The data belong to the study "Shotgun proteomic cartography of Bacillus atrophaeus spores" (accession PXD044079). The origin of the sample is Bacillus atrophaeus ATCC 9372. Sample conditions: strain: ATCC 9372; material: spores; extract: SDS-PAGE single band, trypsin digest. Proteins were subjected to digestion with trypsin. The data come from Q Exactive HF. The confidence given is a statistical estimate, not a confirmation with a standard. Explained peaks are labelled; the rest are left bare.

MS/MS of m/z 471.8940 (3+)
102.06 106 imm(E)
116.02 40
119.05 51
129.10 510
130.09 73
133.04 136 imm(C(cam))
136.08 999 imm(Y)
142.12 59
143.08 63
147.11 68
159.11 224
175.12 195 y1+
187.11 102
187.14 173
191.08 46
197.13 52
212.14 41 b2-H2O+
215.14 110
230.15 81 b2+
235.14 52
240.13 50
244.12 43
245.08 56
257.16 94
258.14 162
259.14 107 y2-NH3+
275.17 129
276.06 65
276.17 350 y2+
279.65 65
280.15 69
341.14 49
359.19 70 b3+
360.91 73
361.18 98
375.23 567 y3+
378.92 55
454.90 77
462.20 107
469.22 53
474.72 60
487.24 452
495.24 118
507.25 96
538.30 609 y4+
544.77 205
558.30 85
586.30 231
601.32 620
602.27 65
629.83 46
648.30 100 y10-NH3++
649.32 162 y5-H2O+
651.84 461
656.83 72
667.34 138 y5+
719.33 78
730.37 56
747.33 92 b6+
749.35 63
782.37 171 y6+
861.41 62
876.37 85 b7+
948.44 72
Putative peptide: TKELC[+57.0215]DEYVTR
Est. probability: 0.99
Modified residues: carbamidomethylation on C5
Precursor mass error: -0.3 ppm
Matched intensity: 41%
Bond coverage: 8 of 10
From protein: Phosphoglucosamine mutase (glmM, A0ABN3ZIP0)
Stretches of unproven order: T1-K2, L4-C5